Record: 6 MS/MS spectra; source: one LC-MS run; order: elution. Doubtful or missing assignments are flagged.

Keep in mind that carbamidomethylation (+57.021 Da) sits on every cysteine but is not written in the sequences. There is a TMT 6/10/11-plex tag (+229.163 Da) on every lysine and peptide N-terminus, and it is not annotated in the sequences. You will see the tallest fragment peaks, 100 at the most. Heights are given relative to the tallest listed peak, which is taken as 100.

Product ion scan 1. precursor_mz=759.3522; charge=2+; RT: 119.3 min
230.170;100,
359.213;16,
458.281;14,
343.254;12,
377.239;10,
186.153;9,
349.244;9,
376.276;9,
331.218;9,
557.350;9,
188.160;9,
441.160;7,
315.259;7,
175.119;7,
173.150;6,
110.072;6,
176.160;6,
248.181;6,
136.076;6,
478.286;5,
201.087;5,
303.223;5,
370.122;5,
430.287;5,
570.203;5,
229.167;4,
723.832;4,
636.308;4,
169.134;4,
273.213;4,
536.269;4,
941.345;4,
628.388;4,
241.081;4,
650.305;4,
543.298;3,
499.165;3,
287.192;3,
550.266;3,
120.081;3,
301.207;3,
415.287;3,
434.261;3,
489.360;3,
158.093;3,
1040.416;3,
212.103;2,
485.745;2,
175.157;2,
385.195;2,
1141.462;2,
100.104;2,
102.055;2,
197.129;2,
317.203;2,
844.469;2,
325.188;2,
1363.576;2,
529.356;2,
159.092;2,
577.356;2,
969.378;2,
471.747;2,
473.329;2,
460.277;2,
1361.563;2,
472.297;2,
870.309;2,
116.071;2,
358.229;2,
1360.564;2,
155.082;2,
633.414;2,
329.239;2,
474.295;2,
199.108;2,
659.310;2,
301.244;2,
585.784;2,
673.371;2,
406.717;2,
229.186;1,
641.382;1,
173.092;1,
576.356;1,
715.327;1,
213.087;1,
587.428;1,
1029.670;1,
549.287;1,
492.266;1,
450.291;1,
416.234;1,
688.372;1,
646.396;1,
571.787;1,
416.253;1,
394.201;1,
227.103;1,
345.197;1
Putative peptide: FTVGGGAEEAEEA + a sodium ion in place of a proton (+21.982 Da) (site open)
Posterior probability: 40%
Other contenders: something unlisted - 60%
Labelled peaks:
imm(E)	102.055
imm(F)	120.081
tag ion	230.170
y2+	241.081
a1+	349.244
y3+	370.122
b1+	377.239
y4+	441.160
a2+	450.291
b2-H2O+	460.277
b2+	478.286
y5+	570.203
b3+	577.356
y10+	941.345
y11+	1040.416
y12+	1141.462

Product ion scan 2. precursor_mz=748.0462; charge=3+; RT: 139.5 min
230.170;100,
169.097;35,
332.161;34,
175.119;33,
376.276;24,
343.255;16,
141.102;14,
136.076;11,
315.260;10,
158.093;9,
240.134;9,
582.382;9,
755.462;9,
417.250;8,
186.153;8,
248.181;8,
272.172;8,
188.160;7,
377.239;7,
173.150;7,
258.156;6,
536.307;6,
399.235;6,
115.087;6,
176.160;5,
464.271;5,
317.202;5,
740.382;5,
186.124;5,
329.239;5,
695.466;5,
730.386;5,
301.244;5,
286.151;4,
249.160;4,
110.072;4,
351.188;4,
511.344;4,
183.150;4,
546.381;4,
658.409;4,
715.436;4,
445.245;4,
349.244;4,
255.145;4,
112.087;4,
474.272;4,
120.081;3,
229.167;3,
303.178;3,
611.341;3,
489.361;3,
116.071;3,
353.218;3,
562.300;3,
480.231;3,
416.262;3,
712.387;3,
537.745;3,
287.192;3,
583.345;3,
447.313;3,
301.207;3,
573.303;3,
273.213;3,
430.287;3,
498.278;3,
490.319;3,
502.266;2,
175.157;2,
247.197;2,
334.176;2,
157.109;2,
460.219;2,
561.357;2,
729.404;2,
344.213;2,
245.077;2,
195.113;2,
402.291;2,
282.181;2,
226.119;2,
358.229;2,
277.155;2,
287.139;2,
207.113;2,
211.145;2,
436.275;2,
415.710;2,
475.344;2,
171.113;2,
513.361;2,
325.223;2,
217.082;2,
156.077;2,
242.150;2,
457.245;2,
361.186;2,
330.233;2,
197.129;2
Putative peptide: LPAALLDEDDEEGESRPR via the M+1 peak
Posterior probability: 99%
Other contenders: n/a
Bonds covered: 11 of 17
Labelled peaks:
imm(R-NH3)	112.087
y1-H2O+	157.109
y1-NH3+	158.093
y1+	175.119
tag ion	230.170
y2-NH3+	255.145
y4++	258.156
y2+	272.172
a1+	315.260
b1+	343.255
y6++	351.188
y7++	415.710
y8++	480.231
y4-NH3+	498.278
b3+	511.344
y9++	537.745
b4+	582.382
b5+	695.466

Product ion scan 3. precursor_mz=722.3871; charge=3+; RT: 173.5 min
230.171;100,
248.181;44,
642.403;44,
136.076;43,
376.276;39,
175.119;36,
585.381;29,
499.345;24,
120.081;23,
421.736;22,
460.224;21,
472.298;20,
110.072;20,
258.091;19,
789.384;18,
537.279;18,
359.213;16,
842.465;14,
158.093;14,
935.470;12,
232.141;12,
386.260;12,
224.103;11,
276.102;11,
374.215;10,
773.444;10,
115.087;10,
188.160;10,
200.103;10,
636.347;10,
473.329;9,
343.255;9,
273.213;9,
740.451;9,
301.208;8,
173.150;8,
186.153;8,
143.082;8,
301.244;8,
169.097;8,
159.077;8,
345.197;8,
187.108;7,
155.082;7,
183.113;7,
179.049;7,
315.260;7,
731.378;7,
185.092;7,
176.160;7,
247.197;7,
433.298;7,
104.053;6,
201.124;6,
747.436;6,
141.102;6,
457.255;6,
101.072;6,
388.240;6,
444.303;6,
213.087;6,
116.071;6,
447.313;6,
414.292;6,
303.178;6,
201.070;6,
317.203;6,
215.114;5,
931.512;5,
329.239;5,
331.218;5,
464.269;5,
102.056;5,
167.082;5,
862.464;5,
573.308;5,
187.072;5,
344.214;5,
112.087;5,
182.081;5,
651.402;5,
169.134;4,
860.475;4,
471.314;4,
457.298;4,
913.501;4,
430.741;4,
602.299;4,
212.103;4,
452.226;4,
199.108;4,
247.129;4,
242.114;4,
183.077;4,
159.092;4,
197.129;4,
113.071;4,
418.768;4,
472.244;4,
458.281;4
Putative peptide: ELLGMSAAQVGNQVYAAGR via the M+1 peak
Posterior probability: 99%
Other contenders: n/a
Bonds covered: 14 of 18
Labelled peaks:
imm(Q)	101.072
imm(E)	102.056
imm(M)	104.053
imm(R-NH3)	112.087
imm(Y)	136.076
y1-NH3+	158.093
y1+	175.119
internal AAG	200.103
y2-NH3+	215.114
tag ion	230.171
y2+	232.141
internal GMS-H2O	258.091
internal GMS	276.102
y3+	303.178
a1+	331.218
b1+	359.213
y4+	374.215
a2+	444.303
b2+	472.298
y5+	537.279
b3+	585.381
y6+	636.347
b4+	642.403
b5+	773.444
b6-H2O+	842.465
b6+	860.475
b7-H2O+	913.501
b7+	931.512
y9+	935.470

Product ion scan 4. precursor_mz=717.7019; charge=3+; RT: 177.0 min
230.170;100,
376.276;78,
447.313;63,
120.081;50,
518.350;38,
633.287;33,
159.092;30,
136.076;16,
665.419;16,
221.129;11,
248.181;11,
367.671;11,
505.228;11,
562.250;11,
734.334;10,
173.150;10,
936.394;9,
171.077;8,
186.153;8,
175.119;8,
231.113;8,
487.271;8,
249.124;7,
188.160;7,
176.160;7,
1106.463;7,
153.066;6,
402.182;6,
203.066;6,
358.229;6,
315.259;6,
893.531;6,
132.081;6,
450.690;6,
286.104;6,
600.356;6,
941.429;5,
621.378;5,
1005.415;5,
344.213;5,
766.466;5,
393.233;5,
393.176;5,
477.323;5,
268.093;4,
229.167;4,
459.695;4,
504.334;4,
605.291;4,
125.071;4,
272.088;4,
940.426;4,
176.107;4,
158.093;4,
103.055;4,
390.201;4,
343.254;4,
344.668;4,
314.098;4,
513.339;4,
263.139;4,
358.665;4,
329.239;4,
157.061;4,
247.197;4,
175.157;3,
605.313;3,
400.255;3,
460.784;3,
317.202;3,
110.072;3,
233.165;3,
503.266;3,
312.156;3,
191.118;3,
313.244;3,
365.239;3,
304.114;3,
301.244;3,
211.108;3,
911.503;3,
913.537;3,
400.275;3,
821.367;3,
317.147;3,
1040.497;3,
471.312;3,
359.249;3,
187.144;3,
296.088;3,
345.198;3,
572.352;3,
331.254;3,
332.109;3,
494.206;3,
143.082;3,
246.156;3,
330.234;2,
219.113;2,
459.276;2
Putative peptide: CDGATSDSTLFTFAAK via the M+1 peak
Posterior probability: 99%
Other contenders: n/a
Bonds covered: 13 of 15
Labelled peaks:
imm(F)	120.081
internal AA	143.082
internal FA-CO	191.118
internal SD	203.066
internal FA	219.113
internal FT-CO	221.129
tag ion	230.170
internal FT-H2O	231.113
internal FT	249.124
internal TSD-H2O	286.104
internal TSD	304.114
internal GATS	317.147
y1-NH3+	359.249
y1+	376.276
b1+	390.201
y2+	447.313
b2+	505.228
y3+	518.350
b3+	562.250
a4+	605.291
b4+	633.287
y4+	665.419
b5+	734.334
y5+	766.466
b6+	821.367
y6+	913.537
b7+	936.394
b8-H2O+	1005.415
b9-H2O+	1106.463

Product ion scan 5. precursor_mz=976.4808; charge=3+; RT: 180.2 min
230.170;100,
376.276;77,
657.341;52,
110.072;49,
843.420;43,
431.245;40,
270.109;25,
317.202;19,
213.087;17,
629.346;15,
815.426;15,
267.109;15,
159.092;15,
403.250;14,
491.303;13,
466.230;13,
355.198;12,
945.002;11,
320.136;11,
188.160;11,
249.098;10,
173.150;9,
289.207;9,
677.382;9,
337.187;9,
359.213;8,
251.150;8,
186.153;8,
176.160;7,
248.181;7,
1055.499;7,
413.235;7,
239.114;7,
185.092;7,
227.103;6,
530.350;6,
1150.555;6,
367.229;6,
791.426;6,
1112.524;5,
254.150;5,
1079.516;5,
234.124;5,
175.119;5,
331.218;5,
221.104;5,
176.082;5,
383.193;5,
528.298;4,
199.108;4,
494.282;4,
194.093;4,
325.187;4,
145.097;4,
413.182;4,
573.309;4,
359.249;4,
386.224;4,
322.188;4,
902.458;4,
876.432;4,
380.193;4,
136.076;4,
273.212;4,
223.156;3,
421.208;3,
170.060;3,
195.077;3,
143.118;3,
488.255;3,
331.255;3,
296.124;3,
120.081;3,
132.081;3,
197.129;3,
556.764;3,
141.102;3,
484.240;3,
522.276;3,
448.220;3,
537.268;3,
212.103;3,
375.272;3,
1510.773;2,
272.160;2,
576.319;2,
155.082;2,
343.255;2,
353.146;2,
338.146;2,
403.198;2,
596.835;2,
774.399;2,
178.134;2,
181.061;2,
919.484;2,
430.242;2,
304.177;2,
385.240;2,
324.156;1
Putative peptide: SNPEWPDGITALHEACQNWDK via the M+1 peak
Posterior probability: 99%
Other contenders: n/a
Bonds covered: 15 of 20
Labelled peaks:
imm(H)	110.072
imm(W)	159.092
internal PD-CO	185.092
internal PE-CO	199.108
internal NP	212.103
internal PD	213.087
internal LH-CO	223.156
internal PE	227.103
tag ion	230.170
internal HE-CO	239.114
internal HE-H2O	249.098
internal LH	251.150
internal GIT-H2O	254.150
internal HE	267.109
internal PDG	270.109
internal GIT	272.160
a1+	289.207
b1+	317.202
internal HEA-H2O	320.136
internal ALH	322.188
internal HEA	338.146
y1-NH3+	359.249
y1+	376.276
internal LHE	380.193
internal PDGI	383.193
a2+	403.250
internal PEW	413.182
b2-H2O+	413.235
b2+	431.245
internal PDGIT	484.240
y2+	491.303
b3+	528.298
a4+	629.346
b4+	657.341
y3+	677.382
y4-NH3+	774.399
y4+	791.426
a5+	815.426
b5+	843.420
y5-NH3+	902.458
y5+	919.484
b7+	1055.499
y6+	1079.516
b8+	1112.524
y7+	1150.555
b12+	1510.773

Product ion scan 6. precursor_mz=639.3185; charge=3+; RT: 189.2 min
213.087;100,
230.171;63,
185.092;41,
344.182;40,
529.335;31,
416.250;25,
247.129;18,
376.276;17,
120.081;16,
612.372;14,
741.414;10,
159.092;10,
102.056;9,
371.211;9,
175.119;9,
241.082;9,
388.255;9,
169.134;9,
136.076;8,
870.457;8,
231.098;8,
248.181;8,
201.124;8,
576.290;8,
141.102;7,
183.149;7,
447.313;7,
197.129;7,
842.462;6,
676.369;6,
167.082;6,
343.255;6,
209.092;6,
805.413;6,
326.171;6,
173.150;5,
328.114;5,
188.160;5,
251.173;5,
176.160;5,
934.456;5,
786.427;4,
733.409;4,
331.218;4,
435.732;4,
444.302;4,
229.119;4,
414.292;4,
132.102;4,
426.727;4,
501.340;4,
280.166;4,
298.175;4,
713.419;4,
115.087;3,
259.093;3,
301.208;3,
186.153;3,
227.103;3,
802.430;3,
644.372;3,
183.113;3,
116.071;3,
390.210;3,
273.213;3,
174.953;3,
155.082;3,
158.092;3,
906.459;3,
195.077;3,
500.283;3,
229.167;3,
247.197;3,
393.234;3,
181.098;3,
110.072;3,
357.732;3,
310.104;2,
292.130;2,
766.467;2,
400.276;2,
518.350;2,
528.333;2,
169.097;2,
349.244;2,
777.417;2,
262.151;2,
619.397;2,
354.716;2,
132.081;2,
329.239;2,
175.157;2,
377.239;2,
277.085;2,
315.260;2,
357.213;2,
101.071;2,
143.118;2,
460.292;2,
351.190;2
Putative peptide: TLWGDPDDPIWQSR via the M+1 peak
Posterior probability: 40%
Other contenders: something unlisted - 60%
Labelled peaks:
imm(Q)	101.071
y1-NH3+	158.092
imm(W)	159.092
y1+	175.119
tag ion	230.171
y2+	262.151
b1+	331.218
y3+	390.210
b2+	444.302
y4+	576.290
b3-H2O+	612.372
y6+	786.427
b5+	802.430

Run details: Species: Emiliania huxleyi. Quantitative TMT proteomics of whole-cell Emiliania huxleyi proteome over a 24 hour light/dark cycle, and comparing calcifying C-cells with non-calcifying N-cells. The design samples time points across the diel cycle. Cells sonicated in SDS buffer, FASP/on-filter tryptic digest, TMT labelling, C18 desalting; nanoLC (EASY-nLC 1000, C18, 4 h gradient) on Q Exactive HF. Proteolytic enzyme: trypsin. Acquired on Q Exactive HF with HCD.